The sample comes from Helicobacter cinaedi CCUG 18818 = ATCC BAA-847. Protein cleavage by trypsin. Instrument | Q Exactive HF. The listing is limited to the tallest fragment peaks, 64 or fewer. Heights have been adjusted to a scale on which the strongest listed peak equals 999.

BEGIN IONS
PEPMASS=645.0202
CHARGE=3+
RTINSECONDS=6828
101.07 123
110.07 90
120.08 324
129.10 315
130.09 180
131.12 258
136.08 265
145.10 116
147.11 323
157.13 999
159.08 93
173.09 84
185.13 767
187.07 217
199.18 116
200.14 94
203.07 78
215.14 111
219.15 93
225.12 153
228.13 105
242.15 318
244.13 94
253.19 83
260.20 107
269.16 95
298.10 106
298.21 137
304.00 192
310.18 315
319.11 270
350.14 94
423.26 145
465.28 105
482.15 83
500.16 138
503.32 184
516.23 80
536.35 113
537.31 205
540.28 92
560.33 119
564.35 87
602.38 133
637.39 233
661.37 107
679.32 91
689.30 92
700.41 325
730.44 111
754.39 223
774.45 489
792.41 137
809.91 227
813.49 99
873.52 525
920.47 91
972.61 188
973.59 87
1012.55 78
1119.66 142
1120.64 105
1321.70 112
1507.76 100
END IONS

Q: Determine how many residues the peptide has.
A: The peptide is 17 residues long.

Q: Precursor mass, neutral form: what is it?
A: Evaluating 3 × (m/z − 1.00728) gives 1932.039 Da.

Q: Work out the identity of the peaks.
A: 101.07 -> immonium Q; 110.07 -> immonium H; 120.08 -> immonium F; 129.10 -> y1-H2O+; 130.09 -> y1-NH3+; 136.08 -> immonium Y; 147.11 -> y1+; 157.13 -> a2+; 159.08 -> GE-CO internal; 185.13 -> b2+; 187.07 -> GE internal; 203.07 -> SD internal; 215.14 -> TL internal; 242.15 -> LQ internal; 298.21 -> b3+; 310.18 -> y2+; 350.14 -> SDF internal; 423.26 -> y3+; 465.28 -> b5-H2O+; 536.35 -> y4+; 560.33 -> y9++; 637.39 -> y5+; 661.37 -> y11++; 754.39 -> y13++; 774.45 -> y6+; 809.91 -> y14-NH3++; 873.52 -> y7+; 1119.66 -> y9+

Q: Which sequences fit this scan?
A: ALLQGESDFVVHTLLYK
Posterior probability: 99%

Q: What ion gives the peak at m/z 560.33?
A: m/z 560.33 is labelled y9++, which refers to the last 9 residues (FVVHTLLYK), charge 2+.

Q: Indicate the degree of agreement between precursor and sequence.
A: Theoretical m/z 645.0192; mass error +1.6 ppm.

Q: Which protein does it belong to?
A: AAA family ATPase (HCBAA847_1706, A0AAI8QGR6), residues 38 to 54.

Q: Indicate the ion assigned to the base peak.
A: m/z: 157.13 | Ion: a2+ | Description: the first 2 residues (AL), charge 1+, minus CO